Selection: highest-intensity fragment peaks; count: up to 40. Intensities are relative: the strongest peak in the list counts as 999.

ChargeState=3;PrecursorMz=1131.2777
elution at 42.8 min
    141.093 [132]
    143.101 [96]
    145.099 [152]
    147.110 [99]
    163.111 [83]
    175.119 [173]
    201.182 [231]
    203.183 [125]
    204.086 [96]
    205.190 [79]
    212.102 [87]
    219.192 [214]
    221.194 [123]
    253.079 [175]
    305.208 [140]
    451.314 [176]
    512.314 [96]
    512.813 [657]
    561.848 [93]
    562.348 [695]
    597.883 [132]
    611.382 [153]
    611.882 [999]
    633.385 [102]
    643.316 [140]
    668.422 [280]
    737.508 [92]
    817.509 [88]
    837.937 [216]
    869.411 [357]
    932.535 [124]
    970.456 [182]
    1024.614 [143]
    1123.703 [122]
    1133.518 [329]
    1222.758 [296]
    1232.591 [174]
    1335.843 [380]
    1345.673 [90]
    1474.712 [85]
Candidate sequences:
1) [+304.2054]-K[+304.2054]ATDVVIPNNGTVELVYTPEGGQPER (confidence 99%)
Elemental formula: C135[13C]14H243N39[15N]2O48
Matched intensity: 64%
Bond coverage: 13 of 25
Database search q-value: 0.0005
Observed mass: 3390.811 Da
Stretches of unproven order: A2-D4, P8-V13, P19-E20, G21-E25
Assigned peaks: y(1) 175.119 | y(6) 643.316 | y(8) 869.411 | y(9) 970.456 | y(10) 1133.518 | y(11) 1232.591 | y(12) 1345.673 | y(13) 1474.712 | b(1) 737.508 | b(4) 1024.614 | b(4)²⁺ 512.813 | b(5) 1123.703 | b(5)²⁺ 562.348 | b(6) 1222.758 | b(6)²⁺ 611.882 | b(7) 1335.843 | b(7)²⁺ 668.422 | int(PN) 212.102

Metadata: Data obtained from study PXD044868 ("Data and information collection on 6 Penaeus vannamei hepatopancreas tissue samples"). The sample comes from Penaeus vannamei. The sample: material: hepatopancreas; treatment: white spot syndrome virus infection; time: 12 h post infection. The proteins were cleaved with trypsin. MS/MS acquired on Q Exactive HF.